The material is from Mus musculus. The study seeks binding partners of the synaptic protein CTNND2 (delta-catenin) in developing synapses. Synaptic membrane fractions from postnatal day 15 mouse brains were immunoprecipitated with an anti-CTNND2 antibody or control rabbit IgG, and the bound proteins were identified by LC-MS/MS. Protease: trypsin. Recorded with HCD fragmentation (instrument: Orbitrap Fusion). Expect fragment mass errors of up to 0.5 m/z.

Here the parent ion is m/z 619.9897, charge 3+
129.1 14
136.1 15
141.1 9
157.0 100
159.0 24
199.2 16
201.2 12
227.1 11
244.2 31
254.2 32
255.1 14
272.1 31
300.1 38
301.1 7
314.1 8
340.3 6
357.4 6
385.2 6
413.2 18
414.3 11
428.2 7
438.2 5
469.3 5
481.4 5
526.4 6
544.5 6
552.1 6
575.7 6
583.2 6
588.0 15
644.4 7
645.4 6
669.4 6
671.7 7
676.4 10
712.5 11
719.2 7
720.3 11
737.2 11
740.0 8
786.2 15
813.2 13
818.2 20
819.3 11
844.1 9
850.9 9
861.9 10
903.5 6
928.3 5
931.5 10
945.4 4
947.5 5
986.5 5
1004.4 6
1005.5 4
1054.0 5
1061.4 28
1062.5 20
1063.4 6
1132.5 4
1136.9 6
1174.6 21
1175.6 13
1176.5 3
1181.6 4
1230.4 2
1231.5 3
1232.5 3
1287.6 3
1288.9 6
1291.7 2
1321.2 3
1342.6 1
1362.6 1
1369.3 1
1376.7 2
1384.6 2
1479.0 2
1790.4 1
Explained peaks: 244.2: y2 +PK; 712.5: y6; 438.2: y7 2+ +Y; 1004.4: y8 +E; 1061.4: y9 +G; 1174.6: y10 +I; 588.0: y10 2+; 1287.6: y11 +L; 644.4: y11 2+; 737.2: y12 2+ +W; 850.9: y14 2+ +IL; 272.1: b3 +ASI; 385.2: b4 +L; 129.1: y1-H2O; 227.1: y2-NH3; 986.5: y8-H2O; 141.1: b2-H2O; 254.2: b3-H2O; 1231.5: b11-H2O; 136.1: immonium Y; 1005.5: y8 13C; 1062.5: y9 13C; 1175.6: y10 13C
Peptide call: ASILWLIGEYCEHVPK
Chance of being right: 0.99
Modifications: none; Molecular formula: C87H132N20O23S; Precursor mass error: -1.2 ppm; Bond coverage: 10 of 15; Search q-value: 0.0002; Taxon: Mus musculus; Precursor neutral mass: 1856.947 Da